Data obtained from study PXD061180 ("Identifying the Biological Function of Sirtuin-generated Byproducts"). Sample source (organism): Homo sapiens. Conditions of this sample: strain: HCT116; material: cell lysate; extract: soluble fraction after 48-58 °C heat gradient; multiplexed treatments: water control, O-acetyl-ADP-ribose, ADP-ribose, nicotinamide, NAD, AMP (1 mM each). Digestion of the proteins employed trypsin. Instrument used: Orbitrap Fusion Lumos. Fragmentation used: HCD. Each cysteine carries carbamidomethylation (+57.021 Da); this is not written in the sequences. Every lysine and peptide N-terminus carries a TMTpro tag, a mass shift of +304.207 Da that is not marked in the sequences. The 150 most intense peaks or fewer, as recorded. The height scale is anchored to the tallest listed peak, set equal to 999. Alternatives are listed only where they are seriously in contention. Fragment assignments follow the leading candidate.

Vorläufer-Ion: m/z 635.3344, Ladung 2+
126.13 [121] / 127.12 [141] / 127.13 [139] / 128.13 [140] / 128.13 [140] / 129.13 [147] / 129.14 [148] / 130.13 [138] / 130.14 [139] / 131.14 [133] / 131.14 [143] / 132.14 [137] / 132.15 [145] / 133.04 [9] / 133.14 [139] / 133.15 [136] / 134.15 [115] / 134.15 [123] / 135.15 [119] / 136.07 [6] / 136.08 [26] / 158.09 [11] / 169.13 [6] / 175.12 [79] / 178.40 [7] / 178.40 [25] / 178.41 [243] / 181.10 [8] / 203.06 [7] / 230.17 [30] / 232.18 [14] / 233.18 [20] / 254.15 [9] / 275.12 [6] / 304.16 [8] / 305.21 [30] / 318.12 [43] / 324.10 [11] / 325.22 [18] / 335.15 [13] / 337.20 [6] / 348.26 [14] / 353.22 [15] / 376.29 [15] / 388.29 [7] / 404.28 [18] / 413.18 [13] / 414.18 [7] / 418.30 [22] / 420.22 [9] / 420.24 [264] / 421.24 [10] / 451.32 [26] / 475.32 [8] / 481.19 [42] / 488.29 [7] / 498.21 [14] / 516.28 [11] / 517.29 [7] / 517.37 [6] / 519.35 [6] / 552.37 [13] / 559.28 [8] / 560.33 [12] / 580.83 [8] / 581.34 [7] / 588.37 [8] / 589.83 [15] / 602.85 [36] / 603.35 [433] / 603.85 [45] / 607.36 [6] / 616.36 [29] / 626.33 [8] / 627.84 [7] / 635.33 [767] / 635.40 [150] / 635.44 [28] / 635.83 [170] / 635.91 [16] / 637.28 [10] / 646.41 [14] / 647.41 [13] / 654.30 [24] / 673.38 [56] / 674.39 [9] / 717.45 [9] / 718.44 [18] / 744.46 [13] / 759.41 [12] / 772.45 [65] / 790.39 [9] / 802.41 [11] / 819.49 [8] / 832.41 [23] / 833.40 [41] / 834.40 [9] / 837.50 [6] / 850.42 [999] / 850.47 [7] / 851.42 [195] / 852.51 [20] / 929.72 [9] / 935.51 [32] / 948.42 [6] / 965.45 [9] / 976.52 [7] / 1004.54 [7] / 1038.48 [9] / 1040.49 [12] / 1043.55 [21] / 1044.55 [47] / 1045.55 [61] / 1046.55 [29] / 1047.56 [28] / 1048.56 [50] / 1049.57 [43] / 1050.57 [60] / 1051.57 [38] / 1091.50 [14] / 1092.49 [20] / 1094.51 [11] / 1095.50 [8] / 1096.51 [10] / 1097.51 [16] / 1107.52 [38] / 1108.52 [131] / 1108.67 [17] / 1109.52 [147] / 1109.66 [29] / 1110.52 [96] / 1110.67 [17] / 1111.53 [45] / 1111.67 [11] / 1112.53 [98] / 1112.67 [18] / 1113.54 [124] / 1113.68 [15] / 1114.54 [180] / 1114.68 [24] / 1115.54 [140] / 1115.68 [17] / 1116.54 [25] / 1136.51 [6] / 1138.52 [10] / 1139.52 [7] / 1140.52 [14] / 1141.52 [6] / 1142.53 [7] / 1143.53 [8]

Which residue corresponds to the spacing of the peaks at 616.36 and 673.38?
Here the gap is 57.02, a match for glycine (G) with its residue mass of 57.02.

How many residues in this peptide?
8 residues in total.

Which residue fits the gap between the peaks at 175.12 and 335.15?
Peak-to-peak difference 160.03; matches cysteine (C) with carbamidomethylation, residue mass 160.03.

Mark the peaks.
reporter ion 126.13
reporter ion 127.12
reporter ion 127.13
reporter ion 128.13
reporter ion 128.13
reporter ion 129.13
reporter ion 129.14
reporter ion 130.13
reporter ion 130.14
reporter ion 131.14
reporter ion 131.14
reporter ion 132.14
reporter ion 132.15
immonium C(cam) 133.04
reporter ion 133.14
reporter ion 133.15
reporter ion 134.15
reporter ion 134.15
reporter ion 135.15
immonium Y 136.08
y1-NH3 158.09
y1 175.12
int(PVG) 254.15
intact tag 305.21
y2-NH3 318.12
int(YC) 324.10
y2 335.15
int(PVGV) 353.22
b1 420.24
b1 iso1 421.24
y3-NH3 481.19
y3 498.21
int(PVGVY) 516.28
b2 517.29
a3 588.37
b3 616.36
p-H2O++ 626.33
p++ 635.33
p++ iso1 635.83
y5-NH3 637.28
y5 654.30
b4 673.38
b4 iso1 674.39
a5 744.46
b5 772.45
y7-NH3 833.40
y7-NH3 iso1 834.40
y7 850.42
y7 iso1 851.42
b6 935.51

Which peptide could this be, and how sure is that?
DPVGVYCR
P(correct): 99%
Alternative assignments: nothing close

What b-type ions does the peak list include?
b1, b2, b3, b4, b5 and b6.

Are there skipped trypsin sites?
Zero missed sites.